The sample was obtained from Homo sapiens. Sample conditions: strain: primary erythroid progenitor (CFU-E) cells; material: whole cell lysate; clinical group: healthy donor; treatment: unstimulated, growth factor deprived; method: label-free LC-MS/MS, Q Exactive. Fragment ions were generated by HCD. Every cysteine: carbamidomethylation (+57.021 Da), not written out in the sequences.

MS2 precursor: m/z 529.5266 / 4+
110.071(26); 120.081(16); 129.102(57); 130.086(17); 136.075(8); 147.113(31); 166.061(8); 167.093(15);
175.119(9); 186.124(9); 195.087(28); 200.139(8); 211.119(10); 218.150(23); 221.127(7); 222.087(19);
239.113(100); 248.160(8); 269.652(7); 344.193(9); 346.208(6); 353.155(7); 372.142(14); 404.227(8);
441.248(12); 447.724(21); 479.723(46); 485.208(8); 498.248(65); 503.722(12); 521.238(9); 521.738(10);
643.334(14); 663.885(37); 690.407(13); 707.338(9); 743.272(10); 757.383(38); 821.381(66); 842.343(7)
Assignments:
imm H	110.071
imm F	120.081
y1-18	129.102
y1-17	130.086
y1	147.113
y2-18	200.139
y2	218.150
internal-THN	353.155
internal-AGKF	404.227
y8-64^2+	447.724
y8^2+	479.723
y9-18^2+	521.238
y9-17^2+	521.738
y11^2+	643.334
y6	707.338
y7-64	757.383
y7	821.381
Best hit: NKAGKFPSLLTHNENM[Oxidation]VAK, 90%
Mods: oxidation on M16; Formula: C92H151N27O28S; Error: -8.0 ppm; Intensity explained: 49%; Bond coverage: 6 of 18; Protein's organism: Homo sapiens; Measured neutral mass: 2114.077 Da; Order taken from the database: N1-S8, L9-T11, E14-V17